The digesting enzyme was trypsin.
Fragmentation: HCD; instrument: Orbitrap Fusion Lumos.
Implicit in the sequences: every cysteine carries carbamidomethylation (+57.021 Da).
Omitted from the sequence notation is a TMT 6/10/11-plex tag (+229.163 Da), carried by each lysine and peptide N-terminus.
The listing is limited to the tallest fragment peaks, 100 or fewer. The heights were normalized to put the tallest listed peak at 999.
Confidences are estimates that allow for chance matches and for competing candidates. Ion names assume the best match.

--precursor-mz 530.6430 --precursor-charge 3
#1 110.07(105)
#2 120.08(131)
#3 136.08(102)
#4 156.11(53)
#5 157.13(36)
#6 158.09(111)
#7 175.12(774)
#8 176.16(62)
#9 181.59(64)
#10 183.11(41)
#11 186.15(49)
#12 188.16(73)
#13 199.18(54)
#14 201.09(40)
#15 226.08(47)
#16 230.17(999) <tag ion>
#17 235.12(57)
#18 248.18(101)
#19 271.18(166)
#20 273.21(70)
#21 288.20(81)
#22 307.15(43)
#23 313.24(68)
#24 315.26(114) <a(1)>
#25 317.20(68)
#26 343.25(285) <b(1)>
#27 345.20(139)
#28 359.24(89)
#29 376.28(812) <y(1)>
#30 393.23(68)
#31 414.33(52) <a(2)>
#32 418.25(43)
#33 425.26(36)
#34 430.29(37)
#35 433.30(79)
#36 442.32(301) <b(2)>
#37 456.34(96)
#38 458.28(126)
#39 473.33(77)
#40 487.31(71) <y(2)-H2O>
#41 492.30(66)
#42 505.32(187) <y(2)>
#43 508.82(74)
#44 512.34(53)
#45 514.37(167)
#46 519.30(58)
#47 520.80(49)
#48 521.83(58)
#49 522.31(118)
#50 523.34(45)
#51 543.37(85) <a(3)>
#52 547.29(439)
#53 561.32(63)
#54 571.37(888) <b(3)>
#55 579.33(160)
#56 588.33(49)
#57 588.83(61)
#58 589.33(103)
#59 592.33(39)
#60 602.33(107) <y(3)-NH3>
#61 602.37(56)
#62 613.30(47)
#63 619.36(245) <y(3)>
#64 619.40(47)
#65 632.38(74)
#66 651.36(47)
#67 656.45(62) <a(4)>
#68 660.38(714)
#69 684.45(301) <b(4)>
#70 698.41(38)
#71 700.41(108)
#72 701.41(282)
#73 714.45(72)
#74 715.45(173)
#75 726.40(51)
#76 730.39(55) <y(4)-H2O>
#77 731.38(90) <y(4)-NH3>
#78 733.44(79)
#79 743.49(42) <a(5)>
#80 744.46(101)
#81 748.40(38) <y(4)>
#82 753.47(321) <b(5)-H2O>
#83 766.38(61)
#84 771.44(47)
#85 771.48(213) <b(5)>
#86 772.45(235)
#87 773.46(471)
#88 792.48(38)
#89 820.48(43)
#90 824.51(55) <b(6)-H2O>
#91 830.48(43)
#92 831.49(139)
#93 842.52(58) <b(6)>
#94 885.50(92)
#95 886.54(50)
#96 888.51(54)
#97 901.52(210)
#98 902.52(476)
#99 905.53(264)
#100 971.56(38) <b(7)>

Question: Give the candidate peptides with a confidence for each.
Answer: LVELSAENEK
Match confidence: 0.99
Likely co-fragmented peptide: YVSFVDEPHIR [z=3] - 175.12 [y(1)]; 288.20 [y(2)]; 425.26 [y(3)]; 492.30 [b(2)]; 522.31 [y(4)]; 579.33 [b(3)]; 651.36 [y(5)]; 726.40 [b(4)]; 766.38 [y(6)]